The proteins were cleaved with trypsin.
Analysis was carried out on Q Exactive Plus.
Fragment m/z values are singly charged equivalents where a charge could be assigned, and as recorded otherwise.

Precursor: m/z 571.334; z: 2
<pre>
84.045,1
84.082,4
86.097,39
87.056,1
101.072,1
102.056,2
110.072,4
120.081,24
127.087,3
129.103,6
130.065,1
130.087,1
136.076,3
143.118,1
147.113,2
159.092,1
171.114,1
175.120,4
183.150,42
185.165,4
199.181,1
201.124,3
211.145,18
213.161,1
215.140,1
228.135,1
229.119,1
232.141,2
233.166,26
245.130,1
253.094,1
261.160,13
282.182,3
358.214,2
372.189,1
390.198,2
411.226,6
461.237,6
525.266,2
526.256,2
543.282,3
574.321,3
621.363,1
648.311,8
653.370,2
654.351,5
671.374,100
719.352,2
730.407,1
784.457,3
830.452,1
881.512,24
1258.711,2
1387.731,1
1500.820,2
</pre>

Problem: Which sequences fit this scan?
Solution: LFPIPLAENK 99%

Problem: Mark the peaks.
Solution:
y1 147.113
y3 390.198
y4 461.237
y5 574.321
y6 671.374
y7 784.457
b2 261.160
b3 358.214
b8 881.512
y1-18 129.103
y1-17 130.087
y3-18 372.189
y6-18 653.370
y6-17 654.351
a2 233.166
int. PI-28 183.150
int. PI 211.145
int. FP 245.130
int. PLA 282.182
int. PLAE 411.226
int. PLAEN 525.266
int. PIPLAE 621.363
Imm-E-18 84.045
Imm-K-17 84.082
Imm-L/I 86.097
Imm-N 87.056
Imm-E 102.056
Imm-F 120.081

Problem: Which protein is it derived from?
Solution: UDP-N-acetylmuramoyl-tripeptide--D-alanyl-D-alanine ligase (murF, A0A7H8U9D9), residues 317 to 326.

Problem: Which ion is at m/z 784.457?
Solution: The peak at m/z 784.457 comes from y7, that is, the last 7 residues (IPLAENK), charge 1+.

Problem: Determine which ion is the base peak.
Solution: The m/z 671.374 peak is y6, meaning the last 6 residues (PLAENK), charge 1+.

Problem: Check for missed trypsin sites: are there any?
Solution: Count: 0.